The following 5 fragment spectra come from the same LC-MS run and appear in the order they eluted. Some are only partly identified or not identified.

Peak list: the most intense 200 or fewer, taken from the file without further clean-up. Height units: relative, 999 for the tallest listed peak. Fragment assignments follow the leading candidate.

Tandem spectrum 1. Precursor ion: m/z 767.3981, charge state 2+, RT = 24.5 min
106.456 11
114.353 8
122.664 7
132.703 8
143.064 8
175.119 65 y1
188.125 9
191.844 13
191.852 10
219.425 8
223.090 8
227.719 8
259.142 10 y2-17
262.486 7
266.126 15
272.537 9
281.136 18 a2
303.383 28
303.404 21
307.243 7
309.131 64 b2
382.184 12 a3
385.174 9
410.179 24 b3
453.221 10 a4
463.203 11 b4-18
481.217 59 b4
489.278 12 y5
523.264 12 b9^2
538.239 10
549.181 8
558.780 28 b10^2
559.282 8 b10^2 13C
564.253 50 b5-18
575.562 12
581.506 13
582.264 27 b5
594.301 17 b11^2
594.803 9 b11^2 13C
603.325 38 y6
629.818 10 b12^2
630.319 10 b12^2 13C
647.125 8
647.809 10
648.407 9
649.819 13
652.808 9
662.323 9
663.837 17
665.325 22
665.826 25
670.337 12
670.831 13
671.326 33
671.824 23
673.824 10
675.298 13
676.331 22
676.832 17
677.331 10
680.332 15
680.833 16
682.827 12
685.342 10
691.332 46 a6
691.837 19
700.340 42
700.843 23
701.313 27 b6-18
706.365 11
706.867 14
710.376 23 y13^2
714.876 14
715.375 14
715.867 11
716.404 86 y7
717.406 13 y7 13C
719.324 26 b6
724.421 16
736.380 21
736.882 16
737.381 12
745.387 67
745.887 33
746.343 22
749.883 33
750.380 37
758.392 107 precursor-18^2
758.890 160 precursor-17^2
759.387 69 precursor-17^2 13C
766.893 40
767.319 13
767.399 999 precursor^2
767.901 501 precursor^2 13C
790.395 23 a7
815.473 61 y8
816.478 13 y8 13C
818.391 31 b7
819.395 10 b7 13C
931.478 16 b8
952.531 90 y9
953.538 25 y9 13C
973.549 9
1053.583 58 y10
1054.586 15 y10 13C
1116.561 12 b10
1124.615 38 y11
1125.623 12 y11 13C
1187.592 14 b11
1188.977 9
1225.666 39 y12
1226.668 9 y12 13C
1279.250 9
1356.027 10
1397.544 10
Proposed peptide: NH(cam)TATHVINAAATR, moderate, 70%; (cam)-NHTATHVINAAATR, very low, 5%; other, very low, 25%
Neutral mass: 1532.782 Da

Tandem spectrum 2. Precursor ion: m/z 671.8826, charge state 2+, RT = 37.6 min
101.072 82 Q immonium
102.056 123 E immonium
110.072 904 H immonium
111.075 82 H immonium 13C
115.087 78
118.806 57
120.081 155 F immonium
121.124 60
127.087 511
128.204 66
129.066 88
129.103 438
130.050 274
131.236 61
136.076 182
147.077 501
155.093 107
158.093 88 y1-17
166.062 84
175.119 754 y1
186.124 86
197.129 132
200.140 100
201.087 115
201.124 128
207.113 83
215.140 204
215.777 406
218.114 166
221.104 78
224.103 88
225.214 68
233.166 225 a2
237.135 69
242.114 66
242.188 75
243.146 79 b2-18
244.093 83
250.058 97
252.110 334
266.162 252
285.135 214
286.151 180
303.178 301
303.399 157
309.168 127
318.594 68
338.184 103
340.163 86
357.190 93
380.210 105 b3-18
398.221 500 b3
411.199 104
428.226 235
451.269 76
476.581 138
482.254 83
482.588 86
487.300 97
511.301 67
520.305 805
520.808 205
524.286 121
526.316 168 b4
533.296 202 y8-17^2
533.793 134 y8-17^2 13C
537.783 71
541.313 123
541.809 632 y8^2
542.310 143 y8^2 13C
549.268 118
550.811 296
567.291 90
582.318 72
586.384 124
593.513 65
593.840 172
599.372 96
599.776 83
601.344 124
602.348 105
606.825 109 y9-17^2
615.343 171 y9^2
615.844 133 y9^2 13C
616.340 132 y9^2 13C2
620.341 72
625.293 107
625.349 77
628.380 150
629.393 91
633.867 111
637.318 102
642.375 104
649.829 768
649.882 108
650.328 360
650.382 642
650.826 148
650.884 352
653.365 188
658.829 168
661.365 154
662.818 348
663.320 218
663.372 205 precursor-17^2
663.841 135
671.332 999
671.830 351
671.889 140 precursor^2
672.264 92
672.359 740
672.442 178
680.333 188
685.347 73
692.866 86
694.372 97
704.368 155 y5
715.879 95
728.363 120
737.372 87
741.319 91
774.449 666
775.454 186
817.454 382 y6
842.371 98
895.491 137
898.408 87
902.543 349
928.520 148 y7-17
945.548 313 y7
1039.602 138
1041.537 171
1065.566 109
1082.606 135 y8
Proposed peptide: IFHKIQEK(carb)TR, moderate, 80%; other, very low, 20%
Neutral mass: 1341.751 Da

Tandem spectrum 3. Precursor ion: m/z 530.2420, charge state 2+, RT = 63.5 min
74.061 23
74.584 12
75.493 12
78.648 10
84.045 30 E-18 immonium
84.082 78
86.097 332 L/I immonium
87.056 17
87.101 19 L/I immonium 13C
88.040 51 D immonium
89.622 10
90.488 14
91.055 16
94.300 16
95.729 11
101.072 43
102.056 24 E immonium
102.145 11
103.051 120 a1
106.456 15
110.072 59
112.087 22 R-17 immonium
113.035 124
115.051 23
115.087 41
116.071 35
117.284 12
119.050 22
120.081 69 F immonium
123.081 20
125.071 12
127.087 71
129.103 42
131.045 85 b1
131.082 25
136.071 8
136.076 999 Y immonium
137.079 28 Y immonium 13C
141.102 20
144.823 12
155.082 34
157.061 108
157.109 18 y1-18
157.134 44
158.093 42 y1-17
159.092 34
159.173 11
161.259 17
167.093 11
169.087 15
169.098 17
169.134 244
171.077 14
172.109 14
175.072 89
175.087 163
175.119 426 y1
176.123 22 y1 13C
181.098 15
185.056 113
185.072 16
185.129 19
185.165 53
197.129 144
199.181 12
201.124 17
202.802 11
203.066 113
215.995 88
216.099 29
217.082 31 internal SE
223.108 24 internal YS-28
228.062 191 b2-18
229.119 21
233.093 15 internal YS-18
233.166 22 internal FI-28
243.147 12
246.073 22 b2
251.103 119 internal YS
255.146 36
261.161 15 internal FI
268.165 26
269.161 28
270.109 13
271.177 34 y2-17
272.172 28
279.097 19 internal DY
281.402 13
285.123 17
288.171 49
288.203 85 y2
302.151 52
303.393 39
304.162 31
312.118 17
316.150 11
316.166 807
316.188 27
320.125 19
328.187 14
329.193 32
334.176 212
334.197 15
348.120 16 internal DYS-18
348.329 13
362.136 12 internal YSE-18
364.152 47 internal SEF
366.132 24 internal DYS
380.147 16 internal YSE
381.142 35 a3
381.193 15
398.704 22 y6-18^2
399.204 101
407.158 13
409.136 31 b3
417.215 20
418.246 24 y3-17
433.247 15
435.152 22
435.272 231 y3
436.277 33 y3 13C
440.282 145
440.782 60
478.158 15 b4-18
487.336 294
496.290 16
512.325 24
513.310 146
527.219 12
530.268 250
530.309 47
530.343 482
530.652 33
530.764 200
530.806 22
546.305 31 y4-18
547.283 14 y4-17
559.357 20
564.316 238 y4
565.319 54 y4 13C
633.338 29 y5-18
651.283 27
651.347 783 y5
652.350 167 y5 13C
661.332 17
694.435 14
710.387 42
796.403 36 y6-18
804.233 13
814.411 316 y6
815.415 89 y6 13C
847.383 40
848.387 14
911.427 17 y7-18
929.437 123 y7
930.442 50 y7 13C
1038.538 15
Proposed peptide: (carb)-SDYSEFIR, high, 90%
Error: +2.4 ppm | Cleavages seen: 7 of 7 | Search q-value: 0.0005 | Neutral mass: 1058.469 Da

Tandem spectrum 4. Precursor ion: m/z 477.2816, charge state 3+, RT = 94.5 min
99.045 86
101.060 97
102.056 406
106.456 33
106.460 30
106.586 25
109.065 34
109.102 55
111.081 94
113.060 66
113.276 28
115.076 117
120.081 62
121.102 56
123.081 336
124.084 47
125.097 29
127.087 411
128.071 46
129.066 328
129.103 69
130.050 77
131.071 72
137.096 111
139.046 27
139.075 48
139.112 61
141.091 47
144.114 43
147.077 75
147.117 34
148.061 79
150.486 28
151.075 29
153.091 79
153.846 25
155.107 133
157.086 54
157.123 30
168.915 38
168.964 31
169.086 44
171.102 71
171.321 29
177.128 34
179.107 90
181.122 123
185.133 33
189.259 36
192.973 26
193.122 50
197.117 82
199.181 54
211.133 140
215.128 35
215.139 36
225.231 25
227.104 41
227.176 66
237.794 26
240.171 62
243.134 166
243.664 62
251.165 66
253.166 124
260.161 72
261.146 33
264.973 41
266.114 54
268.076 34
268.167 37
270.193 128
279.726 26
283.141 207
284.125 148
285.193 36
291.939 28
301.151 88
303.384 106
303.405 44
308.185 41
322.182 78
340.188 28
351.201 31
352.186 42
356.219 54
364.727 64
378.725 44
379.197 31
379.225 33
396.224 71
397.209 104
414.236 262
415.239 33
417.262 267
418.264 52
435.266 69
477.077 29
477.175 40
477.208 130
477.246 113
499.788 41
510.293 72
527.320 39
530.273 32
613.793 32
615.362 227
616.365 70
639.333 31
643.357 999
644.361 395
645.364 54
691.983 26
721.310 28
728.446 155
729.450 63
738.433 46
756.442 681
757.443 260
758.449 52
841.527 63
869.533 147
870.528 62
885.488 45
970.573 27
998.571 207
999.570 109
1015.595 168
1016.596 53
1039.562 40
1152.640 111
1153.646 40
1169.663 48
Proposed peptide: none found
Neutral mass: 1428.823 Da

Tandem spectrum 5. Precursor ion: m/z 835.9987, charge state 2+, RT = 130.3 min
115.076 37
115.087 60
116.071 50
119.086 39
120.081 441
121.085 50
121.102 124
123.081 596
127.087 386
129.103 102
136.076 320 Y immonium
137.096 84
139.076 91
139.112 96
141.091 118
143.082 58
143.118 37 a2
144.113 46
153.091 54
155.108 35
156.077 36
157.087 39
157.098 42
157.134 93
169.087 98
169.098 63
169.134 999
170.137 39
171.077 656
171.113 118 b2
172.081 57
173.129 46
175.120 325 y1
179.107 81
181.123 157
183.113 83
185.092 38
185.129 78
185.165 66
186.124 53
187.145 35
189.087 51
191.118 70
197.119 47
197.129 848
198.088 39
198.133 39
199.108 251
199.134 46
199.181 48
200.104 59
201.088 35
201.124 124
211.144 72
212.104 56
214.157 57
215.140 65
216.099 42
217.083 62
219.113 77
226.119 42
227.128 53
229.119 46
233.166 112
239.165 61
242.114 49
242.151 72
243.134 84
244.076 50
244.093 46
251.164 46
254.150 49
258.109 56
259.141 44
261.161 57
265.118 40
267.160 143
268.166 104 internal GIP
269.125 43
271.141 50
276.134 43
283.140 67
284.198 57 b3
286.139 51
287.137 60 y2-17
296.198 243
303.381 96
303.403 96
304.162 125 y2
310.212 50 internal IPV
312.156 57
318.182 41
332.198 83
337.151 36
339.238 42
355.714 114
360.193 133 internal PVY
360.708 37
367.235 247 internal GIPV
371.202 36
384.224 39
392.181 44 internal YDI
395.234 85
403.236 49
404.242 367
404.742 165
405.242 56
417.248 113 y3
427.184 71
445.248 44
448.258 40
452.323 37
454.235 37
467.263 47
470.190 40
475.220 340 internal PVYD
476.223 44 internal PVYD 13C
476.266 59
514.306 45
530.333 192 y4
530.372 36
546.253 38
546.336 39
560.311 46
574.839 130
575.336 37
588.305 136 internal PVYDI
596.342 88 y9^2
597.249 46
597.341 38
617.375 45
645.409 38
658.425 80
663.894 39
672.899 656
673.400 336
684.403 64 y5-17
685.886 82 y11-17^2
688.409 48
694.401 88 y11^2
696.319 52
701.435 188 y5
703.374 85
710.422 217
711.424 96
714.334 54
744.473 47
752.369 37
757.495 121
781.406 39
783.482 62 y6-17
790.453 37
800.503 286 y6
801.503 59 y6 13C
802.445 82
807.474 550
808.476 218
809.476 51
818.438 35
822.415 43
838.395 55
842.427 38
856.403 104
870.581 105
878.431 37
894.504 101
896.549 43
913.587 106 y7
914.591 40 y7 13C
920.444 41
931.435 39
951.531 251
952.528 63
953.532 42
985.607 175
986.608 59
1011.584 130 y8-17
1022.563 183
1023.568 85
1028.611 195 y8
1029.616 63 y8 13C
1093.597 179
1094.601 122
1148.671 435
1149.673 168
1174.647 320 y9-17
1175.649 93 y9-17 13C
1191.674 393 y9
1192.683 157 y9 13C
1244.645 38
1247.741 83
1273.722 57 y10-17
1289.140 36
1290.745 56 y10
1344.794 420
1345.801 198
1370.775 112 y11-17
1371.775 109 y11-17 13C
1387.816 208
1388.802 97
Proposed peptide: LGIPVYDIVK(carb)LIER, high, 90%
Error: +3.7 ppm | Cleavages seen: 12 of 13 | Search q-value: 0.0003 | Neutral mass: 1669.983 Da

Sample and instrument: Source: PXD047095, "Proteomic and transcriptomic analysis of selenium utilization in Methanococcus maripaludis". Sample species: Methanococcus maripaludis. Sample conditions: strain: JJ (DSM 2067); genome: CP026606; material: cells; medium: McSe medium. Digested with trypsin. The mass spectrometer used was Q Exactive, with HCD as the fragmentation method.